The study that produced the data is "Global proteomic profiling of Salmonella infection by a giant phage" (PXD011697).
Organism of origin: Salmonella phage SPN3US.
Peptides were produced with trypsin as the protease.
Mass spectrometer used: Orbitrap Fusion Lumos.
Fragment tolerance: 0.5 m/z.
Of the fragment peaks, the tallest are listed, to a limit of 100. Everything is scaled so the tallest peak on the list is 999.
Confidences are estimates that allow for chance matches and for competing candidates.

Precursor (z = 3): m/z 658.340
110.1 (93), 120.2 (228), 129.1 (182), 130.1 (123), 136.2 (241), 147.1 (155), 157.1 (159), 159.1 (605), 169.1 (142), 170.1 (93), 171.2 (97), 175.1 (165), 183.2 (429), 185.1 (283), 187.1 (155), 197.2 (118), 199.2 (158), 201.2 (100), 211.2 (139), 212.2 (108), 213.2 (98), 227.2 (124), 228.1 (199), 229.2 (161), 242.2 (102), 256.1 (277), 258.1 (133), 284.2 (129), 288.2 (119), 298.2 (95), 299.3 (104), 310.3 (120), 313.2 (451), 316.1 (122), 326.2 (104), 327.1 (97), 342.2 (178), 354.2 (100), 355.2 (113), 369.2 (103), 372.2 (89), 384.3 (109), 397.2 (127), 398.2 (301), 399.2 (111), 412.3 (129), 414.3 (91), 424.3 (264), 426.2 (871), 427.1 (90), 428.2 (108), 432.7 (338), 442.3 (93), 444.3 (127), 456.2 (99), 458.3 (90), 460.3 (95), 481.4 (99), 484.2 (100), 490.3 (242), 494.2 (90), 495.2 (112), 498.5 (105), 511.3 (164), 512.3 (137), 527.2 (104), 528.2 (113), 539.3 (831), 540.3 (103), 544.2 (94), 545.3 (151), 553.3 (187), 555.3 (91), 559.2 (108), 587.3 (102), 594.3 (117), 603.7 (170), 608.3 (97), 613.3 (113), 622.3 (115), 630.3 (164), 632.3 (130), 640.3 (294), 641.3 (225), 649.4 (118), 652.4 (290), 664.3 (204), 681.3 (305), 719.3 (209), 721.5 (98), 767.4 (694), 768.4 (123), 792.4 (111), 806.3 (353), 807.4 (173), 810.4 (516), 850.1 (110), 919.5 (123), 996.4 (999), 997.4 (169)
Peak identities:
* 996.4 = y7
* 426.2 = b4
* 539.3 = b5
* 767.4 = b7
* 159.1 = W immonium
* 810.4 = y6
* 313.2 = b3
* 432.7 = b8++
* 681.3 = y5
* 398.2 = a4
* 652.4 = b6
* 256.1 = b2
* 424.3 = y3
* 136.2 = Y immonium
* 664.3 = y5-NH3
* 228.1 = a2
* 553.3 = y4
* 997.4 = y7 isotope
* 147.1 = y1
* 768.4 = b7 isotope
* 310.3 = y2
* 540.3 = b5 isotope
* 555.3 = y8++
* 427.1 = b4 isotope
Candidate sequences:
  [+26.0157]-TQGLLLDPIWEQENYK: high
Calculated monoisotopic mass: 1971.9942 Da | Share of listed intensity explained: 45% | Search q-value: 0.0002 | From protein: Putative major capsid protein (SPN3US_0075, G5DEG8) | Position in protein: 448-463 | Protein's organism: Salmonella phage | Stretches of unproven order: T1-Q2